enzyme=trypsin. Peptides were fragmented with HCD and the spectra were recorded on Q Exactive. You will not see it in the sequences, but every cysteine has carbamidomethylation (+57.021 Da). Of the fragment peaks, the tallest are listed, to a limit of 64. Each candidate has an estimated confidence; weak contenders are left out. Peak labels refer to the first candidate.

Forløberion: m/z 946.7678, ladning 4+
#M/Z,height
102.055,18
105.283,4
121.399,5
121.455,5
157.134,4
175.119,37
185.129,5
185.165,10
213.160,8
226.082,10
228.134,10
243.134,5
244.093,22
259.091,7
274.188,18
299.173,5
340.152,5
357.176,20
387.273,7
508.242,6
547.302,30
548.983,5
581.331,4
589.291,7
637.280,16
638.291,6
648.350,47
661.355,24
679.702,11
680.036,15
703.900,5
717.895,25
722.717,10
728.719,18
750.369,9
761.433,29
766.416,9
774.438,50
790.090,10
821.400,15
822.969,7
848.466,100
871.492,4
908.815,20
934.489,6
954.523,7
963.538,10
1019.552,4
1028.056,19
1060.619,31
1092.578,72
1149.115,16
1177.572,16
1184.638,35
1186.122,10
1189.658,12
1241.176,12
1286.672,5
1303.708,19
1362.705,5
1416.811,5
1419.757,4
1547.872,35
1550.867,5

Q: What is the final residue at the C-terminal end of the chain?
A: That is arginine (R).

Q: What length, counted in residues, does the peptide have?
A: Residues: 33.

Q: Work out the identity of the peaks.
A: 175.119: y1 +R, 274.188: y2 +V, 387.273: y3 +L, 547.302: y4 +C, 648.350: y5 +T, 761.433: y6 +L, 848.466: y7 +S, 1060.619: y9 +LV, 1189.658: y10 +E, 1303.708: y11 +N, 213.160: b2 +VL, 1184.638: b10, 661.355: b11(2+) +H, 717.895: b12(2+) +L, 1547.872: b13 +L, 774.438: b13(2+), 822.969: b14(2+) +P, 548.983: b14(3+), 871.492: b15(2+) +P, 581.331: b15(3+), 963.538: b17(2+) +PS, 1028.056: b18(2+) +E, 1092.578: b19(2+) +E, 728.719: b19(3+), 1149.115: b20(2+) +L, 766.416: b20(3+), 790.090: b21(3+) +A, 1241.176: b22(2+) +L, 908.815: b24(3+) +NE, 1286.672: y11-NH3, 954.523: b17-H2O(2+), 1019.552: b18-NH3(2+), 185.165: a2, 157.134: int LA-CO, 185.129: int LA, 226.082: int EN-H2O, 228.134: int QV, 243.134: int LE, 244.093: int EN, 259.091: int EE, 299.173: int ALN, 357.176: int LEN, 508.242: int PPPSE, 637.280: int PPPSEE, 102.055: imm(E)

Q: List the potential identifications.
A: VLENTFRPQVHLLPPPSEELALNELVSLTCLVR - 99%

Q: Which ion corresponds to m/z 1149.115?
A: That peak, m/z 1149.115, is b20(2+): the first 20 residues (VLENTFRPQVHLLPPPSEEL), charge 2+.

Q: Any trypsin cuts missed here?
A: Zero.

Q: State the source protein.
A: IgA constant region (A0A291NGR8), residues 253 to 285 (not unique: other genes encoding it, 19).

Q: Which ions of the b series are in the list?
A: b2, b10, b11, b12, b13, b14, b15, b17, b18, b19, b20, b21, b22 and b24.